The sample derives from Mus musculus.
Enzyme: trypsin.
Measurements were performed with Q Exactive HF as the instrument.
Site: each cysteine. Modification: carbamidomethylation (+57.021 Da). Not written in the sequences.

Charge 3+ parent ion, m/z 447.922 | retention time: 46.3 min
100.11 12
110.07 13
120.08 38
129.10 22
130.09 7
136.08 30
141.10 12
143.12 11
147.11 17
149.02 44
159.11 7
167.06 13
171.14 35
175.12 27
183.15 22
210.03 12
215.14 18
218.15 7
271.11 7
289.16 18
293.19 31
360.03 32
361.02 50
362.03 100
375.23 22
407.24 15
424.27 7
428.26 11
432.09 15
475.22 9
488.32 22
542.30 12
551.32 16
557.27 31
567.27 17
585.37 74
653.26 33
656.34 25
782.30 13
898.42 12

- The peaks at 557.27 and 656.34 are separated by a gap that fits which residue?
  The distance between the peaks is 99.07, which fits the residue mass of valine (V), 99.07.

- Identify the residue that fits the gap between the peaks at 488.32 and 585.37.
  The interval measures 97.05 and matches proline (P), residue mass 97.05.

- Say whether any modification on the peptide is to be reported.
  Negative.

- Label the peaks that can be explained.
  585.37 y5, 293.19 y5²⁺, 557.27 b5, 175.12 y1, 656.34 b6, 488.32 y4, 375.23 y3

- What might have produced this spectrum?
  1. SSRPEVTPISLR	high